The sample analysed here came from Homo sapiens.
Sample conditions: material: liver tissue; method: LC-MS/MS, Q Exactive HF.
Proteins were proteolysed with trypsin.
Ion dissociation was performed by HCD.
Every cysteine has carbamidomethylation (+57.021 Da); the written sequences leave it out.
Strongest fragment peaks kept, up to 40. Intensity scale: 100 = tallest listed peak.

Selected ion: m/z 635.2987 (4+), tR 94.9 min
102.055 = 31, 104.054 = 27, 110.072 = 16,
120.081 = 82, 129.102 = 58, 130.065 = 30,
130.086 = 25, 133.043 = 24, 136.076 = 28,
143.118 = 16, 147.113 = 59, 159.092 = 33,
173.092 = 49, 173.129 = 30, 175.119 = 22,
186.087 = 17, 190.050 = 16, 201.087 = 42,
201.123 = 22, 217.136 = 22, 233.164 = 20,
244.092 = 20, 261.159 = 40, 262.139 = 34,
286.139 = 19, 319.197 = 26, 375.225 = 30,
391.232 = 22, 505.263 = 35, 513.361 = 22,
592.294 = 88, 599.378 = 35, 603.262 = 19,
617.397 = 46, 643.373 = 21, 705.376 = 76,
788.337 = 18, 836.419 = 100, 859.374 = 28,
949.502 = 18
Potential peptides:
1) AETSDVANAVLDGADCIMLSGETAK | probable
Modified residues: only the fixed ones
Theoretical neutral mass: 2537.1625 Da
Precursor mass error: +1.2 ppm
Bonds covered: 11 of 24
From protein: Pyruvate kinase PKLR (PKLR, P30613)
Protein positions: 386-410
Assignments:
147.113 → y1 +K
319.197 → y3 +TA
505.263 → y5 +GE
592.294 → y6 +S
705.376 → y7 +L
836.419 → y8 +M
949.502 → y9 +I
201.087 → b2 +AE
603.262 → b6
788.337 → b8 +AN
859.374 → b9 +A
129.102 → y1-H2O
130.086 → y1-NH3
201.123 → y2-NH3
173.092 → a2
186.087 → AN internal
244.092 → DGA internal
286.139 → DVA internal
102.055 → immonium E
104.054 → immonium M
133.043 → immonium C(cam)